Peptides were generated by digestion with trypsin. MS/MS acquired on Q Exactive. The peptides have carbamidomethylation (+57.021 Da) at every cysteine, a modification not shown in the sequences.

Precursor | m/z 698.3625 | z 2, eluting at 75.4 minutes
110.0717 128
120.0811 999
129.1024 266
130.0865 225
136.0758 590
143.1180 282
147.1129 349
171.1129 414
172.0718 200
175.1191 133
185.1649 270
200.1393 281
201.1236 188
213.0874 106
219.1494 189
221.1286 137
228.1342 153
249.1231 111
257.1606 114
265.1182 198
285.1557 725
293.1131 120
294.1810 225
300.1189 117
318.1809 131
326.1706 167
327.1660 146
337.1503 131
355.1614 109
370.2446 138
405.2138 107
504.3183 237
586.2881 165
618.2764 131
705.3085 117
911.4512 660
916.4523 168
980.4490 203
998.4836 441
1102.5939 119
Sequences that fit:
1) IGNLSPDLYEFK	near certain
Modifications: none
Elemental formula: C65H98N14O20
Calculated mass: 1394.7082 Da
Share of listed intensity explained: 75%
Bonds covered: 7 of 11
Precursor neutral mass: 1394.710 Da
Peptide ends: one end was not made by the enzyme
Stretches of unproven order: I1-G2, P6-L8, Y9-E10
Assignments:
ion	m/z
imm. F	120.0811
y1-H2O	129.1024
y1-NH3	130.0865
imm. Y	136.0758
a2	143.1180
y1	147.1129
b2	171.1129
int. GN	172.0718
int. NL-CO	200.1393
int. LS	201.1236
int. PD	213.0874
int. NL	228.1342
a3	257.1606
int. YE-CO	265.1182
b3	285.1557
int. YE	293.1131
y2	294.1810
int. SPD	300.1189
int. PDL	326.1706
y3-H2O	405.2138
y4	586.2881
int. PDLYE	618.2764
y7	911.4512
y8	998.4836